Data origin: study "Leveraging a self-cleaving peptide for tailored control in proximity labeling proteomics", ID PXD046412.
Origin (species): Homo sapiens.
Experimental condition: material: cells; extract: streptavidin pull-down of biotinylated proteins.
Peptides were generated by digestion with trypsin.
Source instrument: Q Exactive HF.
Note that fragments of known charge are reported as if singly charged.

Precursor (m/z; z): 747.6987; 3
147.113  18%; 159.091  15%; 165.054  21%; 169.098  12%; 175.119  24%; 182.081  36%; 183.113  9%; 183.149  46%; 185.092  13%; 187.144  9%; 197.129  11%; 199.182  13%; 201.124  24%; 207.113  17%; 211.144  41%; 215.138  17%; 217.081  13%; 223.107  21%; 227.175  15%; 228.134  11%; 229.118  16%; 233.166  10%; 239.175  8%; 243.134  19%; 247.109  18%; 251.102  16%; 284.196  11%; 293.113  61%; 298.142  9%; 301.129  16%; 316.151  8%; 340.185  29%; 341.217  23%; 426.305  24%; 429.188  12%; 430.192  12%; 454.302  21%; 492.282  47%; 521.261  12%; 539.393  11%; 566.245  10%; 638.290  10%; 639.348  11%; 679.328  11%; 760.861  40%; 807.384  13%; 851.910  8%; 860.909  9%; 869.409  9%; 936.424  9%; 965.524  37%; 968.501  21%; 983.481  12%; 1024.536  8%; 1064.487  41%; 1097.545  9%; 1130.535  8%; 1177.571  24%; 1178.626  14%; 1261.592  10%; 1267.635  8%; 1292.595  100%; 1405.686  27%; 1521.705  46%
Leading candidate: YHQHLQEQLDLDLSPLEY [0.99]
Modified residues: none | Calculated monoisotopic mass: 2240.0750 Da | Precursor error: -0.3 ppm | Cleavages seen: 13 of 17 | From protein: ATP-binding cassette sub-family F member 2 (ABCF2, Q9UG63) | Neutral mass: 2240.074 Da | Stretches of unproven order: Y1-H2, L13-S14, P15-E17
Explained peaks: 182.081 = y(1), 521.261 = y(4), 301.129 = b(2), 429.188 = b(3), 566.245 = b(4), 679.328 = b(5), 807.384 = b(6), 936.424 = b(7), 1064.487 = b(8), 1177.571 = b(9), 1292.595 = b(10), 1405.686 = b(11), 760.861 = b(12)++, 860.909 = b(14)++, 293.113 = y(2)-H2O, 638.290 = b(10)-NH3++, 851.910 = b(14)-H2O++, 316.151 = internal DLS, 340.185 = internal PLE